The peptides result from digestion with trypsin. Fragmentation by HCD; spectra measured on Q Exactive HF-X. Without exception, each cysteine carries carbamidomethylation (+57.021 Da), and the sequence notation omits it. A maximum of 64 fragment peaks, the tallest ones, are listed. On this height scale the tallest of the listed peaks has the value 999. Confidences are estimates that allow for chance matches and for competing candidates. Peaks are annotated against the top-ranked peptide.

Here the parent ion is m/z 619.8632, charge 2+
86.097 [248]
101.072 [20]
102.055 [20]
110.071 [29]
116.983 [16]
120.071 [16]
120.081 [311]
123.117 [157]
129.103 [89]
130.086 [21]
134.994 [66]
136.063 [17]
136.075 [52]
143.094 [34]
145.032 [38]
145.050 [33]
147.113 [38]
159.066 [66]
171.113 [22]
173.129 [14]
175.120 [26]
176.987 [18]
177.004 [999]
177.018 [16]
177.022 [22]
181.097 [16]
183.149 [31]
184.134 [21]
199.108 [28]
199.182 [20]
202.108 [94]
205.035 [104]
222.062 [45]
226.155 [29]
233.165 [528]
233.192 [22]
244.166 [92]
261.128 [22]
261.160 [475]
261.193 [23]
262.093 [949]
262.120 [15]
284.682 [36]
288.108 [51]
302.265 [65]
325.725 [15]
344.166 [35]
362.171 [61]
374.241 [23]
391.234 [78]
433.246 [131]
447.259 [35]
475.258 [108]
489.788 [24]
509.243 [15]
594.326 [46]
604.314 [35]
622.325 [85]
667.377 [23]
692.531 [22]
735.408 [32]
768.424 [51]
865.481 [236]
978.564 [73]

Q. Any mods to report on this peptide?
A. No, none to report.

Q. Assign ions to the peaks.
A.
147.11: y1 +K
244.17: y2 +P
391.23: y3 +F
667.38: y5 +YL
768.42: y6 +T
865.48: y7 +P
433.25: y7²⁺
978.56: y8 +L
489.79: y8²⁺
261.16: b2 +FL
374.24: b3 +L
735.41: b6 +PTY
129.10: y1-H2O
130.09: y1-NH3
226.16: y2-H2O
233.17: a2
362.17: int(PTY)
475.26: int(LPTY)
622.33: int(PTYLF)
86.10: Imm-L/I
120.08: Imm-F
136.08: Imm-Y

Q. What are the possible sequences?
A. FLLPTYLFPK
Reliability: secure, 99%
Alternative assignments: none

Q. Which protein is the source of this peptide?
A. Short-chain dehydrogenase/reductase (SDR, D8LFH4), residues 373 to 382.

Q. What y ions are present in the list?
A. y1, y2, y3, y5, y6, y7 and y8.

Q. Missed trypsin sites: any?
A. Zero.